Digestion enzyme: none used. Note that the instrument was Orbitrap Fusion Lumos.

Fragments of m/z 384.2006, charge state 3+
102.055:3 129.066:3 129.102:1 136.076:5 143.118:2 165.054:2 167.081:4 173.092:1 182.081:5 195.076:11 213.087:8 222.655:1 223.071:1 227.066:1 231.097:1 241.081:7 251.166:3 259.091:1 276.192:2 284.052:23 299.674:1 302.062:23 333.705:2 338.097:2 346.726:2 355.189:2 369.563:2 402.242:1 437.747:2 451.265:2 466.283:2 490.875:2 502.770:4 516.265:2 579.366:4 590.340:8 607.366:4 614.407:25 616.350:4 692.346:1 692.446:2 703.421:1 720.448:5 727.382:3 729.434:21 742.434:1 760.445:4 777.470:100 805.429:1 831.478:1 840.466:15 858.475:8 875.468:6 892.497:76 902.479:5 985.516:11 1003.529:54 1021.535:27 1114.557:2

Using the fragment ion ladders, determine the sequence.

The precursor at m/z 384.2006, charge 3+, has a neutral mass of 1149.580 Da.

y series, C-terminal residue first, counted from water plus a proton (19.018):
y1 182.081: +163.063 = Y
y3 451.265: +269.184 = maybe L/I + R; order not shown
y4 607.366: +156.101 = R
y5 720.448: +113.082 = L/I
y6 777.470: +57.022 = G
y7 892.497: +115.027 = D
y8 1021.535: +129.038 = E
The last y ion falls 129.05 short of MH+, which corresponds to E

What the steps support is EEDGLR[269.184]Y; they leave the rest open. Each L may be isoleucine.

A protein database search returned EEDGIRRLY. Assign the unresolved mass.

RL weighs 269.185, for the gap of 269.184.
Its calculated mass is 1149.578 Da, and the precursor gives 1149.580.

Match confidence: 0.99
Ion assignments: {"102.06": "a1", "136.08": "imm. Y", "182.08": "y1", "231.10": "a2", "241.08": "b2-H2O", "259.09": "b2", "437.75": "y7-H2O^2+", "451.27": "y3", "590.34": "y4-NH3", "607.37": "y4", "703.42": "y5-NH3", "720.45": "y5", "760.45": "y6-NH3", "777.47": "y6", "875.47": "y7-NH3", "892.50": "y7", "1003.53": "y8-H2O", "1021.54": "y8"}